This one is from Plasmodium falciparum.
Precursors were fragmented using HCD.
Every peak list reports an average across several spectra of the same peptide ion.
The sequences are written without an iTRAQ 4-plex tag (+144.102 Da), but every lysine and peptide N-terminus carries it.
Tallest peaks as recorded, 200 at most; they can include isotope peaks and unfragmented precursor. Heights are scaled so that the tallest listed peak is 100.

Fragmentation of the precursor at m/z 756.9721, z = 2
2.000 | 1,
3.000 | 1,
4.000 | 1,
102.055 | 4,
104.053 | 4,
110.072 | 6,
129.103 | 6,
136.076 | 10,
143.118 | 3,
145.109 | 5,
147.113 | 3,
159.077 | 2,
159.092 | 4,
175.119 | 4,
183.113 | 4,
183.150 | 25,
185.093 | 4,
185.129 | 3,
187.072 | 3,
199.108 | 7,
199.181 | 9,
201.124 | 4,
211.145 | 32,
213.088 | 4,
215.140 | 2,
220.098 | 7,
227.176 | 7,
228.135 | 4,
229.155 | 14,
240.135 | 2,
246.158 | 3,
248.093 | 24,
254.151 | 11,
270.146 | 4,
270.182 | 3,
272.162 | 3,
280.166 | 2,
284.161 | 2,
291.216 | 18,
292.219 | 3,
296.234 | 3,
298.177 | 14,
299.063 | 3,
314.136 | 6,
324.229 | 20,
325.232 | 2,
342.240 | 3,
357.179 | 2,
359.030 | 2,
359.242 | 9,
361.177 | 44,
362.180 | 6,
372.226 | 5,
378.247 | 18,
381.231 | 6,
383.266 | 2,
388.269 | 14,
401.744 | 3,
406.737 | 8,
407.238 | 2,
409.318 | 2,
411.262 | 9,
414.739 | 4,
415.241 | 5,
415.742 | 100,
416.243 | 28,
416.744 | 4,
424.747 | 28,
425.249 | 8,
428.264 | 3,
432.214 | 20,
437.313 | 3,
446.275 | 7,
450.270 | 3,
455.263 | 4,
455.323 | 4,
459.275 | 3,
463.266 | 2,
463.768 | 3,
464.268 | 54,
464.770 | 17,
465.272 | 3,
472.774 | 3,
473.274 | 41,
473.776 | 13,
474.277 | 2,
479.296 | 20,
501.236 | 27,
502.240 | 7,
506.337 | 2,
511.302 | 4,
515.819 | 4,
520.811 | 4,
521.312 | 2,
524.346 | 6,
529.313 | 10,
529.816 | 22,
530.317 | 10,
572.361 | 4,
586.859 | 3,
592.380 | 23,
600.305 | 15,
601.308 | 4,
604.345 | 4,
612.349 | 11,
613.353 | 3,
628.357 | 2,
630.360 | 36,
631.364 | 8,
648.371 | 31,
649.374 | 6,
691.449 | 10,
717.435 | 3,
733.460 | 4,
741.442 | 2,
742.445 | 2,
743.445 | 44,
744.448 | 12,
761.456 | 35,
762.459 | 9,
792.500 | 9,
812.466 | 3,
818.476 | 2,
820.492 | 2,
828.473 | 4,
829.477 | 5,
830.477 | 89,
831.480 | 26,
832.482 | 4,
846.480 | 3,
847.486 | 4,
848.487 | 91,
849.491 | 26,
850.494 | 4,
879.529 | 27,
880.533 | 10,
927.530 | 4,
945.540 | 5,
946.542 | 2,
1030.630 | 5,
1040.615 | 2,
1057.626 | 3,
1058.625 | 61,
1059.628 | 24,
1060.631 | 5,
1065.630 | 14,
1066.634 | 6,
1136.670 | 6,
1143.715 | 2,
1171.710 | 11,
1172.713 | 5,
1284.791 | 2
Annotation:
mz,ion
145.109,intact tag
211.145,y2-H2O
229.155,y2
246.158,b1
280.166,internal ISP-H2O
298.177,internal ISP
324.229,y3-H2O
325.232,y3-H2O isotope
342.240,y3
359.242,b2
411.262,internal ISPL
428.264,b3-H2O
437.313,y4-H2O
446.275,b3
455.323,y4
529.313,b4-H2O
630.360,b5-H2O
631.364,b5-H2O isotope
648.371,b5
649.374,b5 isotope
733.460,a6
743.445,b6-H2O
744.448,b6-H2O isotope
761.456,b6
762.459,b6 isotope
820.492,a7
830.477,b7-H2O
831.480,b7-H2O isotope
832.482,b7-H2O 2nd isotope
848.487,b7
849.491,b7 isotope
850.494,b7 2nd isotope
927.530,b8-H2O
945.540,b8
946.542,b8 isotope
1030.630,a9
1040.615,b9-H2O
1058.625,b9
1059.628,b9 isotope
1060.631,b9 2nd isotope
1143.715,a10
1171.710,b10
1172.713,b10 isotope
1284.791,b11
Proposed peptide: TISTTISPLLLIP
Assignment confidence: confident
PTMs: only the fixed ones
Elemental formula: C68[13C]3H125N14[15N]O20
Cleavages seen: 10 of 12